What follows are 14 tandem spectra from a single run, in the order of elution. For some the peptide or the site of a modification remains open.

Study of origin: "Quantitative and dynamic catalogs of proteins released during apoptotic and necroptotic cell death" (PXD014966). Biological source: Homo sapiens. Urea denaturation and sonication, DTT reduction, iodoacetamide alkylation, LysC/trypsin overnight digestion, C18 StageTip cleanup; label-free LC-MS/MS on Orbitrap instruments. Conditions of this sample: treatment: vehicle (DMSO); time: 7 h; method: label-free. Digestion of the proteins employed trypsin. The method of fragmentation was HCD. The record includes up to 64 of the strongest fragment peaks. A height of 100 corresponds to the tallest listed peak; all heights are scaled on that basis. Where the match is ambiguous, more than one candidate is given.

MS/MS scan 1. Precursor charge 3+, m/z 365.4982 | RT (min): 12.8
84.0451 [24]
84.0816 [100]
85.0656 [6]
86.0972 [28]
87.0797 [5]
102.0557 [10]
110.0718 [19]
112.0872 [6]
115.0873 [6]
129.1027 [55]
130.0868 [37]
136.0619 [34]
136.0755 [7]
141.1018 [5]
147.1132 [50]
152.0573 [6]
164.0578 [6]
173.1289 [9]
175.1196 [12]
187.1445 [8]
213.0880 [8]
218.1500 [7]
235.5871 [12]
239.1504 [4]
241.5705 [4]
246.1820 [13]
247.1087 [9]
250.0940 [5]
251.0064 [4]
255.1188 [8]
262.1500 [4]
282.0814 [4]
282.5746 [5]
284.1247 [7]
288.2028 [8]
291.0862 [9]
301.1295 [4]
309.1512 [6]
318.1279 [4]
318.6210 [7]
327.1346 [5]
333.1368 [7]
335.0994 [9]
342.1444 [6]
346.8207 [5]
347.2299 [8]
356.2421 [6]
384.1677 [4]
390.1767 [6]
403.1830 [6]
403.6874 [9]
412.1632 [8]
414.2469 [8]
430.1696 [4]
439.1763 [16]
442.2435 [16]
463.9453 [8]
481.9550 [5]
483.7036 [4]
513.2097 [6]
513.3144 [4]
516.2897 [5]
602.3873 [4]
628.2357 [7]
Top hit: unidentified

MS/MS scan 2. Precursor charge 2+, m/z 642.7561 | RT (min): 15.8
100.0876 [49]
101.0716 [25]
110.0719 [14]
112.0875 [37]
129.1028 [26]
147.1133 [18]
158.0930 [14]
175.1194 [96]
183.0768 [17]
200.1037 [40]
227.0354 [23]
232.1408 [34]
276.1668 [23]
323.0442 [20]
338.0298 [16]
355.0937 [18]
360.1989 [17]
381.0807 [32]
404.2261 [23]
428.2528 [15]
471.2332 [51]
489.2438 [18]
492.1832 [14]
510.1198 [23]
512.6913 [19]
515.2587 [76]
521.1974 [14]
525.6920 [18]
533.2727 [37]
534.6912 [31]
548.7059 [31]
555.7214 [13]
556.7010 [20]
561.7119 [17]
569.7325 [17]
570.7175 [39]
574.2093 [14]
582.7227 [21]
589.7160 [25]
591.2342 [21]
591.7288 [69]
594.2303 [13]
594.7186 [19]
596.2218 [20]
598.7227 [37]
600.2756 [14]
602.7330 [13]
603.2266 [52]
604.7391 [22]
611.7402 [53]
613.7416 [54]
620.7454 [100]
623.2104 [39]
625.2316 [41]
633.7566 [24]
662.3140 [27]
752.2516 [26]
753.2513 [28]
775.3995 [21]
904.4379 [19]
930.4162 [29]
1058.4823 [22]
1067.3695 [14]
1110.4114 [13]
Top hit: AQQELEEQTR with an iron(III) ion in place of three protons (+52.911 Da); the site is not settled
Probability correct: 90%
Also possible: none
From protein: Moesin (MSN, P26038)
Peak identities:
101.0716  immonium Q
112.0875  immonium R-NH3
158.0930  y1-NH3
175.1194  y1
183.0768  b2-NH3
200.1037  b2
276.1668  y2
404.2261  y3
510.1198  b4
515.2587  y4-H2O
533.2727  y4
534.6912  y8-NH3²⁺
598.7227  y9-NH3²⁺
623.2104  b5
633.7566  precursor-H2O²⁺
662.3140  y5
752.2516  b6
775.3995  y6
1110.4114  b9

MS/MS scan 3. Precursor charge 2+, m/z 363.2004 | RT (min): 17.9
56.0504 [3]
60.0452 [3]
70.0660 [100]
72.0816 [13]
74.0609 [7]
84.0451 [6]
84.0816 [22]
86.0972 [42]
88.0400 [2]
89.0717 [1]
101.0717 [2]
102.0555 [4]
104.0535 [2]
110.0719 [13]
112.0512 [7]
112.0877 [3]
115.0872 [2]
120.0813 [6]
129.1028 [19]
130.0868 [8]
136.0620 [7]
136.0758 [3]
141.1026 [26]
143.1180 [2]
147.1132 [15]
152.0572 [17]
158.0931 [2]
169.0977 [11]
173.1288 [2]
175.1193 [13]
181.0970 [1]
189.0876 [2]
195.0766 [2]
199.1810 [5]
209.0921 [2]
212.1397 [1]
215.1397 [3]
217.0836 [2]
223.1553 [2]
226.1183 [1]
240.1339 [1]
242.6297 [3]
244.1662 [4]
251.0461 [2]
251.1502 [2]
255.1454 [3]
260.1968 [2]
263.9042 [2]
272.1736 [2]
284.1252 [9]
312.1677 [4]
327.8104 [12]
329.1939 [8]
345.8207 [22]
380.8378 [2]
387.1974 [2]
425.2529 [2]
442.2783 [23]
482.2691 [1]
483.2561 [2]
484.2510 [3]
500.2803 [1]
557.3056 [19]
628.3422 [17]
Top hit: PADLGPR
Probability correct: 90%
Also possible: PADIGPR - 5%
Mass alone cannot separate the I and L versions.
Peak identities under the best match:
70.0660  immonium P
86.0972  immonium L/I
88.0400  immonium D
112.0877  immonium R-NH3
141.1026  a2
158.0931  y1-NH3
169.0977  b2
175.1193  y1
255.1454  y2-NH3
272.1736  y2
284.1252  b3
312.1677  y3-NH3
329.1939  y3
425.2529  y4-NH3
442.2783  y4
557.3056  y5
628.3422  y6

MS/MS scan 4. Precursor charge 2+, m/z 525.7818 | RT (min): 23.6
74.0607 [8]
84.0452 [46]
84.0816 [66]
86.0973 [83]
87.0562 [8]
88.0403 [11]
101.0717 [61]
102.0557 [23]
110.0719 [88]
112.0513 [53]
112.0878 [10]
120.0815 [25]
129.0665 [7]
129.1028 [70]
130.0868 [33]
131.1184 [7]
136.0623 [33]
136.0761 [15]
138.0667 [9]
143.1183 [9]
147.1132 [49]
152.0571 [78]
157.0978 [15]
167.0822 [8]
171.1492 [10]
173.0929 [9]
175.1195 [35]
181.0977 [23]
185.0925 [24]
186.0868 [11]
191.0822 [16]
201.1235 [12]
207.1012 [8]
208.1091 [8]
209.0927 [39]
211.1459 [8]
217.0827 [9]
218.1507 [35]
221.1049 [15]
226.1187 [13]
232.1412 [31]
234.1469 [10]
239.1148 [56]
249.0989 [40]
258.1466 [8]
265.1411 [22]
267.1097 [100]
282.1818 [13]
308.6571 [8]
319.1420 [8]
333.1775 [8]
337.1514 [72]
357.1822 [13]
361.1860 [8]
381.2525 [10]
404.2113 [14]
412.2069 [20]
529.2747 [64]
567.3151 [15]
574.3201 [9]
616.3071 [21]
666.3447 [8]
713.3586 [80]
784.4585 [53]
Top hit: HEPLAVADAK
Probability correct: 99%
Also possible: none
From protein: Nucleolar protein 58 (NOP58, Q9Y2X3)
Peak identities:
84.0452  immonium E-H2O
84.0816  immonium K-NH3
86.0973  immonium L/I
88.0403  immonium D
102.0557  immonium E
110.0719  immonium H
129.1028  y1-H2O
130.0868  y1-NH3
147.1132  y1
201.1235  y2-NH3
218.1507  y2
239.1148  a2
249.0989  b2-H2O
267.1097  b2
282.1818  int PLA
333.1775  y3
381.2525  int PLAV
404.2113  y4
567.3151  int PLAVAD
574.3201  y6
784.4585  y8

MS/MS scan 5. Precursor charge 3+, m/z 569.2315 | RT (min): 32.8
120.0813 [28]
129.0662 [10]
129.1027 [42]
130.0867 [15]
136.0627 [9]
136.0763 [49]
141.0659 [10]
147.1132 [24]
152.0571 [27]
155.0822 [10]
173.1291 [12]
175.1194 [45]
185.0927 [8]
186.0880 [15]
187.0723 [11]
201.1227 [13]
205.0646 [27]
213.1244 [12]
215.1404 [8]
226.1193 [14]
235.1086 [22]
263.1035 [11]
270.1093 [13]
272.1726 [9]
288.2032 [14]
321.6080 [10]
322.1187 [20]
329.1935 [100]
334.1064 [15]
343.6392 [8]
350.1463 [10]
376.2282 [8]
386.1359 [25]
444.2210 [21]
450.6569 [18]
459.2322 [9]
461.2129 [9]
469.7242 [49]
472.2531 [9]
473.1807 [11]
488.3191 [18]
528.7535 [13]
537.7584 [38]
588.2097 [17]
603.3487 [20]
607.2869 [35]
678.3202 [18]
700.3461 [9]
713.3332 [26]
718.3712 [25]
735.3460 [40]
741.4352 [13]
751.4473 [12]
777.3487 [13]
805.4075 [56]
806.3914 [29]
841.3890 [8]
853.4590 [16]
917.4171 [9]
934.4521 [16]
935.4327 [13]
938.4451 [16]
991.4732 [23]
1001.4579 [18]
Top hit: IFRDGEEAGAYDGPR with an iron(III) ion in place of three protons (+52.911 Da) (unlocalised)
Probability correct: 90%
Also possible: none
From protein: Protein disulfide-isomerase A3 (PDIA3, P30101)
Peak identities:
120.0813  immonium F
136.0763  immonium Y
175.1194  y1
270.1093  int DGP
272.1726  y2
329.1935  y3
386.1359  b6²⁺
444.2210  y4
450.6569  b7²⁺
607.2869  y5
678.3202  y6
735.3460  y7
806.3914  y8
917.4171  y9-H2O
935.4327  y9

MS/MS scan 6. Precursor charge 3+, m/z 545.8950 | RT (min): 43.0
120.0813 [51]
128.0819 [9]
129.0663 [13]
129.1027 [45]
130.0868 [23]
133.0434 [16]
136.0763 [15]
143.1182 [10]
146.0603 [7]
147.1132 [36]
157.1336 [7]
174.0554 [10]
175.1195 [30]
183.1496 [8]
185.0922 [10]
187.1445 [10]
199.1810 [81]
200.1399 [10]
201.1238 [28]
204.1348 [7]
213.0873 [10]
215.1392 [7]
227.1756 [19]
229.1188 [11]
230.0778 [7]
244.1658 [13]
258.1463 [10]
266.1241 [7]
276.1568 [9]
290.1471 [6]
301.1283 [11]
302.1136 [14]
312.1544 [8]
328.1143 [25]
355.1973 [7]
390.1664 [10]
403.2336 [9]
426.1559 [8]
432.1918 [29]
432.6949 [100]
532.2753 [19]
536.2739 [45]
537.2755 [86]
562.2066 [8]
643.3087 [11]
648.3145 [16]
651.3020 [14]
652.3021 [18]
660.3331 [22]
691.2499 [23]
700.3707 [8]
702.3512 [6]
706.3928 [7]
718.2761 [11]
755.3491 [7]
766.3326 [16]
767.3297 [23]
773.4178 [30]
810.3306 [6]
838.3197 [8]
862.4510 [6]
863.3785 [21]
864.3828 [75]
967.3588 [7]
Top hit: C(pyrocam)DRFEFEC(cam)HQPK
Probability correct: 35%
Also possible: another sequence or form - 65%
Peak identities:
120.0813  immonium F
129.1027  y1-H2O
130.0868  y1-NH3
133.0434  immonium C(cam)
147.1132  y1
244.1658  y2
355.1973  y3-NH3
562.2066  b4
691.2499  b5
838.3197  b6
967.3588  b7

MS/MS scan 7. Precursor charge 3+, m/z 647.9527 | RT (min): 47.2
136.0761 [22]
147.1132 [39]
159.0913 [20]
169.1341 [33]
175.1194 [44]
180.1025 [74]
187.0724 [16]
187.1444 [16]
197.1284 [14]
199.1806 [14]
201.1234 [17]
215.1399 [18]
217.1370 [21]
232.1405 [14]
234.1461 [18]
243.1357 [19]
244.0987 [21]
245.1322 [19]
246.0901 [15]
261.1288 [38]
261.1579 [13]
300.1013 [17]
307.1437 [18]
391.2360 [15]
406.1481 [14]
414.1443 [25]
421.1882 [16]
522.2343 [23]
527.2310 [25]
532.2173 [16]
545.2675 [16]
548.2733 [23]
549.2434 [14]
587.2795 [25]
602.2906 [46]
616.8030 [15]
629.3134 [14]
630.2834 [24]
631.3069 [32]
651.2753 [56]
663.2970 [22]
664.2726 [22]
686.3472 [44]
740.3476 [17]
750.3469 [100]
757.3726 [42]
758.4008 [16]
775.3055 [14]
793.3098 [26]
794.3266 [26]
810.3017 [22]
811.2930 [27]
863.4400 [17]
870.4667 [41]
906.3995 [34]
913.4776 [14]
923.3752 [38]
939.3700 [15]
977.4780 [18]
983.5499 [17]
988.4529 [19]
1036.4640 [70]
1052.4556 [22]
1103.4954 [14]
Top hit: unknown

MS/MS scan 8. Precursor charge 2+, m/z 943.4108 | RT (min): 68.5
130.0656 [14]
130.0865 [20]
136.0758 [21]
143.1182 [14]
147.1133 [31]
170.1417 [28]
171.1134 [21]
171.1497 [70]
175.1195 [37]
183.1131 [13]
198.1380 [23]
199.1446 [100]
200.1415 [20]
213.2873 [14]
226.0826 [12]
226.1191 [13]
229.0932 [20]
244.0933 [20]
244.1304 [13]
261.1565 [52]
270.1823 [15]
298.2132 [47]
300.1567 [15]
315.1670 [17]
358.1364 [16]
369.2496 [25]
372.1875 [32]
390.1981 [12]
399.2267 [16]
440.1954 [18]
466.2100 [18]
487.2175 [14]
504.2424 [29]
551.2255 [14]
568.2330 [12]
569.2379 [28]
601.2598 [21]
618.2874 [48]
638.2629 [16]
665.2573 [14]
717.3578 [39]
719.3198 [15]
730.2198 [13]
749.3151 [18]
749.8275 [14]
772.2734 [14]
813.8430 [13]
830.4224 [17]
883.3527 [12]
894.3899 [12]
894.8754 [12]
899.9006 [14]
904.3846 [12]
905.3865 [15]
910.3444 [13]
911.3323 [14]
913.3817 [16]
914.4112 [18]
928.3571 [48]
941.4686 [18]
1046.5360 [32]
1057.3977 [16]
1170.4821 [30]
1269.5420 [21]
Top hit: VVVAENFDEIVNNENK with an iron(III) ion in place of three protons (+52.911 Da) (unlocalised)
Probability correct: 90%
Also possible: none
From protein: Protein disulfide-isomerase A3 (PDIA3, P30101)
Peak identities:
130.0865  y1-NH3
143.1182  int VA-CO
147.1133  y1
171.1134  int VA
171.1497  a2
199.1446  b2
226.0826  int NE-H2O
229.0932  int NN
244.0933  int NE
244.1304  y2-NH3
261.1565  y2
270.1823  int VVA
298.2132  b3
358.1364  int NNE
369.2496  b4
372.1875  y3-H2O
390.1981  y3
487.2175  y4-NH3
504.2424  y4
601.2598  y5-NH3
618.2874  y5
665.2573  b6
717.3578  y6
941.4686  y8-H2O

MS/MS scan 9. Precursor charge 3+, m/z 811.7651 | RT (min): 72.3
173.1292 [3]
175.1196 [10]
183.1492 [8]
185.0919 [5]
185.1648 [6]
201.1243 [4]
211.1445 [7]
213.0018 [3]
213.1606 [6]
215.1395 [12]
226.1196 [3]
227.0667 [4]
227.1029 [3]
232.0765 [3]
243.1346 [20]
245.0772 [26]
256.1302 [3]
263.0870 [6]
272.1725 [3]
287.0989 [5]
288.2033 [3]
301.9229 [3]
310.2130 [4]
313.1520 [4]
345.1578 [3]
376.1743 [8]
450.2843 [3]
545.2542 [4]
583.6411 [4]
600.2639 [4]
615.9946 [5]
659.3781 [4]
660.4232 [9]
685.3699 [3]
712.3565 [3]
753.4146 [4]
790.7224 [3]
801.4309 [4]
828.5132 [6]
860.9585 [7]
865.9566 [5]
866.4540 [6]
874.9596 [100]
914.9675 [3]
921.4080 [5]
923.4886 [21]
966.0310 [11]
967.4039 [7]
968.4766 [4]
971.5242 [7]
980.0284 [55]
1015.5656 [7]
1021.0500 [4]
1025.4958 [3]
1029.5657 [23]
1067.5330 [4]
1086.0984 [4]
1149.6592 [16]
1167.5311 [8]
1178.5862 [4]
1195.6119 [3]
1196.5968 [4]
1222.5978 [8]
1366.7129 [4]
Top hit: RPPVPLPAPSHPASTNEPIVLED
Probability correct: 99%
Also possible: none
From protein: Metastasis-associated protein MTA2 (MTA2, O94776)
Peak identities:
183.1492  int PL-CO
185.0919  int PS
185.1648  int IV-CO
211.1445  int PL
213.1606  int IV
215.1395  int LE-CO
227.1029  int EP
243.1346  int LE
245.0772  y2-H2O
256.1302  int APS
263.0870  y2
310.2130  int VPL
376.1743  y3
450.2843  b4
600.2639  int PASTNE
659.3781  b13²⁺
660.4232  b6
753.4146  b15²⁺
801.4309  b16-H2O²⁺
828.5132  b8
865.9566  b17-H2O²⁺
866.4540  b17-NH3²⁺
874.9596  b17²⁺
914.9675  b18-NH3²⁺
923.4886  b18²⁺
971.5242  b19-NH3²⁺
980.0284  b19²⁺
1021.0500  b20-NH3²⁺
1029.5657  b20²⁺
1086.0984  b21²⁺
1149.6592  b11

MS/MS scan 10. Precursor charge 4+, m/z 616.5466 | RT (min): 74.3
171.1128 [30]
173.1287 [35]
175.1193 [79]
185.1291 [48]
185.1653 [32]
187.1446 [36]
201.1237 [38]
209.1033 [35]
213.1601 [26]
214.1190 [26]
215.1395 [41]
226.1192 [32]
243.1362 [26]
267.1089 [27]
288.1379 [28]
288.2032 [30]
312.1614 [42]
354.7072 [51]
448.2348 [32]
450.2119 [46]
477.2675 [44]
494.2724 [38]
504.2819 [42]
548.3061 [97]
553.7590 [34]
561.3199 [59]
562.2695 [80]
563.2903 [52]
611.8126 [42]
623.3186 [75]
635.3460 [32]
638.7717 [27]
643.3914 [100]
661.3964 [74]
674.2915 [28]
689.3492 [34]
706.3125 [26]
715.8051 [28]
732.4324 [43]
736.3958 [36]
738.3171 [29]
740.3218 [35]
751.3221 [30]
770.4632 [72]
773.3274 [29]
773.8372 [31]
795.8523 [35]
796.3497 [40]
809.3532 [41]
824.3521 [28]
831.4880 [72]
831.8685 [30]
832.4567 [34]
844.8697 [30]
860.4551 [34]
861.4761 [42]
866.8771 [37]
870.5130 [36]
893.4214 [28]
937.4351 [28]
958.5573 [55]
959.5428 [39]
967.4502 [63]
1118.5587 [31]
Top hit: none found

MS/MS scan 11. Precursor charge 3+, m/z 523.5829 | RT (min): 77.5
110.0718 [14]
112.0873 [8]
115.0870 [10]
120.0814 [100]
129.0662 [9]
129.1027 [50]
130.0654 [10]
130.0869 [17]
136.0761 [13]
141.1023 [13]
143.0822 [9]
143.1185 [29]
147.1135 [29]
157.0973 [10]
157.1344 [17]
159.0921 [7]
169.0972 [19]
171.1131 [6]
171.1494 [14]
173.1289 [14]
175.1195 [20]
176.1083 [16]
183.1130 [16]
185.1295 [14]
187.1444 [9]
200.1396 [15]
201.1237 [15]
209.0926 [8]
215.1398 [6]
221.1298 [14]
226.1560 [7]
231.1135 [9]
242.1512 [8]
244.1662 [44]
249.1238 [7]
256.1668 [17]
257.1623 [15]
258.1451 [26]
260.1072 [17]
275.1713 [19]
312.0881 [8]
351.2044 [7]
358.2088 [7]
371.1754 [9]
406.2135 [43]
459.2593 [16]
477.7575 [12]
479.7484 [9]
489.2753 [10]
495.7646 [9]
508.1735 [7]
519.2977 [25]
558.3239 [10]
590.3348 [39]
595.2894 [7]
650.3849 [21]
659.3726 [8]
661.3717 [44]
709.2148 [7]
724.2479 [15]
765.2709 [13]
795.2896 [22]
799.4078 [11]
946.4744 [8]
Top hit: VGQLSEGAIAAIMQK, carrying an iron(III) ion in place of three protons (+52.911 Da) at an undetermined site
Probability correct: 90%
Also possible: none
From protein: Replication protein A 70 kDa DNA-binding subunit (RPA1, P27694)
Peak identities:
129.1027  a2
130.0869  y1-NH3
147.1135  y1
157.0973  b2
242.1512  int GAI
256.1668  int AIA
257.1623  a3
258.1451  y2-NH3
275.1713  y2
406.2135  y3
519.2977  y4
590.3348  y5
661.3717  y6
724.2479  b7
795.2896  b8

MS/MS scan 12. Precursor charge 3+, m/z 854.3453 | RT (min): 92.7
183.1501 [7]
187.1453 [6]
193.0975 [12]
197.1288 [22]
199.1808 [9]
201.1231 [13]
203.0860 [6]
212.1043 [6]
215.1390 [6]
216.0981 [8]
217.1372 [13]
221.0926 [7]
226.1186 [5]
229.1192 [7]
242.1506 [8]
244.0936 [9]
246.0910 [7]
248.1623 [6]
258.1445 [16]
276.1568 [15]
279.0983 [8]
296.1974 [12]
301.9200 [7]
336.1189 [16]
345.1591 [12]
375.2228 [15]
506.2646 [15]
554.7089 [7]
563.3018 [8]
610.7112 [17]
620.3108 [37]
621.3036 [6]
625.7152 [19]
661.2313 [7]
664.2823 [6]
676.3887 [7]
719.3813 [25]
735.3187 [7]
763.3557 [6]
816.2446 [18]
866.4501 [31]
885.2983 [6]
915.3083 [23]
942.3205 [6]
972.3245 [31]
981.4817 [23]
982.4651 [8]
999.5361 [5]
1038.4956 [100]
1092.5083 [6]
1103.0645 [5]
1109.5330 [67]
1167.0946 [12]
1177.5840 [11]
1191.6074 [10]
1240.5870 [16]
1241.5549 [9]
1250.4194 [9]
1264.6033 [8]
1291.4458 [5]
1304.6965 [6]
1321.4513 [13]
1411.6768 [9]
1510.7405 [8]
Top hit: IMQSSSEVGYDAMAGDFVNMVEK, carrying an iron(III) ion in place of three protons (+52.911 Da) at an undetermined site
Probability correct: 90%
Also possible: none
From protein: 60 kDa heat shock protein, mitochondrial (HSPD1, P10809)
Peak identities:
193.0975  int GY-CO
201.1231  int VE-CO
203.0860  int AM
216.0981  int QS
217.1372  a2
221.0926  int GY
229.1192  int VE
244.0936  int AGD
246.0910  int NM
258.1445  y2-H2O
276.1568  y2
279.0983  int YD
336.1189  int GYD
345.1591  int VNM
375.2228  y3
506.2646  y4
620.3108  y5
719.3813  y6
816.2446  b7
866.4501  y7
915.3083  b8
972.3245  b9
981.4817  y8
1038.4956  y9
1092.5083  y10-NH3
1109.5330  y10
1240.5870  y11
1250.4194  b11
1321.4513  b12

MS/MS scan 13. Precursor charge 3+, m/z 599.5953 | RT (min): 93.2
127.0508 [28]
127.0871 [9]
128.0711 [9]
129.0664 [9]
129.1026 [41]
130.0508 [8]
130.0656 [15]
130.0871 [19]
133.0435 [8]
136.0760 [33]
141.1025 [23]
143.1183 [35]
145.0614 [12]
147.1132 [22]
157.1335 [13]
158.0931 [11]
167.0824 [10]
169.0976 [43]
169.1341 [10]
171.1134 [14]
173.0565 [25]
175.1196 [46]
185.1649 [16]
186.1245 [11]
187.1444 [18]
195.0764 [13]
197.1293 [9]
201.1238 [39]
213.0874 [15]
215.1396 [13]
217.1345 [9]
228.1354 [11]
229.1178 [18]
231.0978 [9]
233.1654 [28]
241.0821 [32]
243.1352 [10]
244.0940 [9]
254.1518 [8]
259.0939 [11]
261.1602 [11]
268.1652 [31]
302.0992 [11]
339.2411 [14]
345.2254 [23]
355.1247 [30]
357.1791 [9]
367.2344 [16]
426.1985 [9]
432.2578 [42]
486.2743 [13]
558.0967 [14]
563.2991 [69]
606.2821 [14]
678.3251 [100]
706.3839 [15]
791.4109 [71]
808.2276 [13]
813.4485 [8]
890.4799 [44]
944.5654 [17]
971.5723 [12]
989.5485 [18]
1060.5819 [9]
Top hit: GDEEGVPAVVIDMSGLR with an iron(III) ion in place of three protons (+52.911 Da) (unlocalised)
Probability correct: 90%
Also possible: none
From protein: Plastin-2 (LCP1, P13796)
Peak identities:
145.0614  a2
158.0931  y1-NH3
173.0565  b2
175.1196  y1
254.1518  int GVP
268.1652  int VPA
302.0992  b3
345.2254  y3
367.2344  int VPAV
432.2578  y4
486.2743  y9-H2O²⁺
563.2991  y5
678.3251  y6
791.4109  y7
808.2276  b8
890.4799  y8
989.5485  y9
1060.5819  y10

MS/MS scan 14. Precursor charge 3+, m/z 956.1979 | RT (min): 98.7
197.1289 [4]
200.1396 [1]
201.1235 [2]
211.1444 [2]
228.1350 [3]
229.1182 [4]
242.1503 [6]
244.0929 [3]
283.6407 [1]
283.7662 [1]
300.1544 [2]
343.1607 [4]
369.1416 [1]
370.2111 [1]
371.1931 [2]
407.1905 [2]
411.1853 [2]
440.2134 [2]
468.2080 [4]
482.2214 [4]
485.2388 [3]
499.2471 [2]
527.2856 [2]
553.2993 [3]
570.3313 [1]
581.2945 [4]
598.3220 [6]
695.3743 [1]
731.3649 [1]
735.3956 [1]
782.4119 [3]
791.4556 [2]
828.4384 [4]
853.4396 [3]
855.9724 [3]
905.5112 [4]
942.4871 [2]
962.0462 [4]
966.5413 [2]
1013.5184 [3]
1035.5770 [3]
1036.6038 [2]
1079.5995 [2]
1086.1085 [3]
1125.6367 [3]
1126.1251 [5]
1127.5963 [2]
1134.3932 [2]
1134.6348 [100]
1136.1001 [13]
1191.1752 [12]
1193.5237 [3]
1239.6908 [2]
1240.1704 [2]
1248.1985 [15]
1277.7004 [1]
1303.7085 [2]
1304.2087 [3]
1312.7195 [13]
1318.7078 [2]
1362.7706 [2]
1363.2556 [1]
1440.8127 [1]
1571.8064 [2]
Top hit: AAVENLPTFLVELSRVLANPGNSQVAR picked at isotope +1
Probability correct: 90%
Also possible: none
From protein: Importin subunit beta-1 (KPNB1, Q14974)
Peak identities:
200.1396  int NL-CO
201.1235  int LS
211.1444  int LP
228.1350  int NL
229.1182  int VE
242.1503  b3
244.0929  int EN
343.1607  int VEN
371.1931  b4
468.2080  b5-NH3
485.2388  b5
570.3313  a6
581.2945  b6-NH3
598.3220  b6
695.3743  b7
791.4556  y15²⁺
828.4384  y8
855.9724  y16²⁺
905.5112  y17²⁺
942.4871  y9
962.0462  y18²⁺
1013.5184  y10
1035.5770  y19²⁺
1086.1085  y20²⁺
1125.6367  y21-H2O²⁺
1126.1251  y21-NH3²⁺
1134.6348  y21²⁺
1191.1752  y22²⁺
1239.6908  y23-NH3²⁺
1248.1985  y23²⁺
1303.7085  y24-H2O²⁺
1304.2087  y24-NH3²⁺
1312.7195  y24²⁺